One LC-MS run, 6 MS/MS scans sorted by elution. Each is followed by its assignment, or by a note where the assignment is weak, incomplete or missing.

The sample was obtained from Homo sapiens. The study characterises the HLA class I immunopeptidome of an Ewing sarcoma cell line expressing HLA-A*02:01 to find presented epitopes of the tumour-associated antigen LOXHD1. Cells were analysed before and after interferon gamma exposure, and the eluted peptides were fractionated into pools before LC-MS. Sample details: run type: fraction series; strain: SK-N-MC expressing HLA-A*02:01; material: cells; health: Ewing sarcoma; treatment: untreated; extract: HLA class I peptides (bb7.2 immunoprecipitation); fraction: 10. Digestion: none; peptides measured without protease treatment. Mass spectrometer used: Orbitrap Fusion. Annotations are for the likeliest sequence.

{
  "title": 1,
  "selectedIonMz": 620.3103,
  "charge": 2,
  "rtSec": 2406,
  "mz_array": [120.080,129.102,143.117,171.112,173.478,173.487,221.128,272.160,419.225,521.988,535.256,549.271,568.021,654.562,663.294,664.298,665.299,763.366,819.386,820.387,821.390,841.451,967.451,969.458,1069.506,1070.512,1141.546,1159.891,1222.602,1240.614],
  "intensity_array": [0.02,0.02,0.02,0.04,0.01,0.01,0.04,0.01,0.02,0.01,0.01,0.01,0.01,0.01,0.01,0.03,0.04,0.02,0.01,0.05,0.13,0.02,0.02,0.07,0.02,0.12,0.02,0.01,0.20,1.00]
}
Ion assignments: 1069.506 y10+, 171.112 b2+, 419.225 b4+, 821.390 b8+, 143.117 a2+, 120.080 imm F
Best hit: GIFTEGICCIIA [60%]

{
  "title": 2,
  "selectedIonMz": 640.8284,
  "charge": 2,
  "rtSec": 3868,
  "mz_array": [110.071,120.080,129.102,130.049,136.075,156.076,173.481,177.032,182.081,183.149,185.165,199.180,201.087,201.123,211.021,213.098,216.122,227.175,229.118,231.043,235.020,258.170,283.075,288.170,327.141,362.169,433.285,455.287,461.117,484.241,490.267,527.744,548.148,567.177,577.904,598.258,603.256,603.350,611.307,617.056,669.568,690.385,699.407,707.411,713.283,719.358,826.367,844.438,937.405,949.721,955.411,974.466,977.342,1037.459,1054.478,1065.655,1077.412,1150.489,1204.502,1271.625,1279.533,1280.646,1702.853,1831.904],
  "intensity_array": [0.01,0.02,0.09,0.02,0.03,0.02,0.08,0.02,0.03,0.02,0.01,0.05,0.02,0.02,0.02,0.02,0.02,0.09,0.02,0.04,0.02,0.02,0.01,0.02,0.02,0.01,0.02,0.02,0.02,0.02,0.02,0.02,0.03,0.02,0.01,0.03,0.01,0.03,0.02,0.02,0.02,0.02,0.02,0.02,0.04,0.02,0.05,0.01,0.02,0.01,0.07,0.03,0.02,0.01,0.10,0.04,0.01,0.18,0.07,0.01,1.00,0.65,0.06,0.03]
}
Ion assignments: 156.076 y1+, 213.098 y2+, 327.141 y3+, 598.258 y6+, 713.283 y7+, 826.367 y8+, 955.411 y9+, 1054.478 y10+, 527.744 y10++, 227.175 b2+, 455.287 b4+, 937.405 y9-H2O+, 1037.459 y10-NH3+, 199.180 a2+, 1280.646 parent+, 110.071 imm H
Best hit: ILVELDGDVNGH [99%]

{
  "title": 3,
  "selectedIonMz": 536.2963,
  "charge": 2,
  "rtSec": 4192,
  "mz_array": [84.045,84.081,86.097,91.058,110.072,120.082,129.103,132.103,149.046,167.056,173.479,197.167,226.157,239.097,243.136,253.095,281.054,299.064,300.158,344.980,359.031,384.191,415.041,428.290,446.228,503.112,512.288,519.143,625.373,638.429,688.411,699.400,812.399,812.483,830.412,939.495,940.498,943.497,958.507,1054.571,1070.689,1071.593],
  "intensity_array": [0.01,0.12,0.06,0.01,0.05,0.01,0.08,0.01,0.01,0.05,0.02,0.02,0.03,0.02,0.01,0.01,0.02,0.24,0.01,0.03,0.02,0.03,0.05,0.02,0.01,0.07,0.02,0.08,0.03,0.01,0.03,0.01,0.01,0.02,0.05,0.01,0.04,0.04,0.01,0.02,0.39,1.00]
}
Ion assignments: 132.103 y1+, 384.191 y3+, 830.412 y7+, 943.497 y8+, 688.411 b6+, 940.498 b8+, 812.399 y7-H2O+, 1071.593 parent+, 84.045 imm E-H2O, 84.081 imm K-NH3, 86.097 imm L/I, 110.072 imm H, 120.082 imm F
Best hit: KLGELFHDL [90%]

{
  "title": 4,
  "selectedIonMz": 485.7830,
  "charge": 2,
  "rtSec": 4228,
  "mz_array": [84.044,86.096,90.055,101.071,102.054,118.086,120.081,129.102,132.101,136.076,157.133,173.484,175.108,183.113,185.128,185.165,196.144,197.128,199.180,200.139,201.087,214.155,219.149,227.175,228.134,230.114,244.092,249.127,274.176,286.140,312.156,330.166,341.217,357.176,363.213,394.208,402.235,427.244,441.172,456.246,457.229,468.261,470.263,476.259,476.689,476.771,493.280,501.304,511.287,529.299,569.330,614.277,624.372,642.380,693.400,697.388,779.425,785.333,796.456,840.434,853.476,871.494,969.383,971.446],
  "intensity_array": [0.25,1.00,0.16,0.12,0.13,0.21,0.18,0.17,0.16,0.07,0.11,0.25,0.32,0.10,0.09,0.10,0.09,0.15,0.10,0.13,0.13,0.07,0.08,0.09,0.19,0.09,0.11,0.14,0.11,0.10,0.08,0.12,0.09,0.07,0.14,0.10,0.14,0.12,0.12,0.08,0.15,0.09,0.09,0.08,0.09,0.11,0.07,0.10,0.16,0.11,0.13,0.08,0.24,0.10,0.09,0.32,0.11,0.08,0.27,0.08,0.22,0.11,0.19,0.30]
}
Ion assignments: 118.086 y1+, 175.108 y2+, 274.176 y3+, 402.235 y4+, 501.304 y5+, 227.175 b2+, 341.217 b3+, 470.263 b4+, 569.330 b5+, 697.388 b6+, 796.456 b7+, 853.476 b8+, 779.425 b7-NH3+, 199.180 a2+, 357.176 int. LNE, 456.246 int. LNEV, 84.044 imm E-H2O, 86.096 imm L/I, 101.071 imm Q, 102.054 imm E
Best hit: ILNEVQVGV [99%]

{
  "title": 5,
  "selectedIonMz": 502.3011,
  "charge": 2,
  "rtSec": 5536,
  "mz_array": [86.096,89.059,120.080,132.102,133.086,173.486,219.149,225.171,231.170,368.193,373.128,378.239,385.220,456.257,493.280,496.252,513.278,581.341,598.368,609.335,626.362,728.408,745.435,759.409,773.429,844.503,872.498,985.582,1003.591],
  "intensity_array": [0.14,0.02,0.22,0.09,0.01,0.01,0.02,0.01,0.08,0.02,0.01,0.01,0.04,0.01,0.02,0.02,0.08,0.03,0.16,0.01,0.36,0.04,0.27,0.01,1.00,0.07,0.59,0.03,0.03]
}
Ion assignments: 132.102 y1+, 231.170 y2+, 378.239 y3+, 385.220 b3+, 456.257 b4+, 513.278 b5+, 626.362 b6+, 773.429 b7+, 872.498 b8+, 368.193 b3-NH3+, 496.252 b5-NH3+, 609.335 b6-NH3+, 598.368 a6+, 745.435 a7+, 844.503 a8+, 1003.591 parent+, 86.096 imm L/I, 120.080 imm F
Best hit: RLDAGLFVL [95%]

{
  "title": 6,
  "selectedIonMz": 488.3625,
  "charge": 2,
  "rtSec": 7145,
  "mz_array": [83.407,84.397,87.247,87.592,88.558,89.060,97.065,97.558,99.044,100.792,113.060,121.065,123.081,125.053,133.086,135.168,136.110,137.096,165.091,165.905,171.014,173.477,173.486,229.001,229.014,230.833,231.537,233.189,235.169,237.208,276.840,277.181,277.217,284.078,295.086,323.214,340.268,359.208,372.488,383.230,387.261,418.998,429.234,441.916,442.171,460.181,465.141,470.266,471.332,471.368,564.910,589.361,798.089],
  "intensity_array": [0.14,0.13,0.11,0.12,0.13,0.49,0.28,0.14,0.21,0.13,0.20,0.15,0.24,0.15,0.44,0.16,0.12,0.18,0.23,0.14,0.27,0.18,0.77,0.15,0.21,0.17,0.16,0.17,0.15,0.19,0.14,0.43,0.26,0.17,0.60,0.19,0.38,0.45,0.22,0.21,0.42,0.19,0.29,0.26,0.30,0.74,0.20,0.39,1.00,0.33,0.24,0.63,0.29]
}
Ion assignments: none
Best hit: no confident match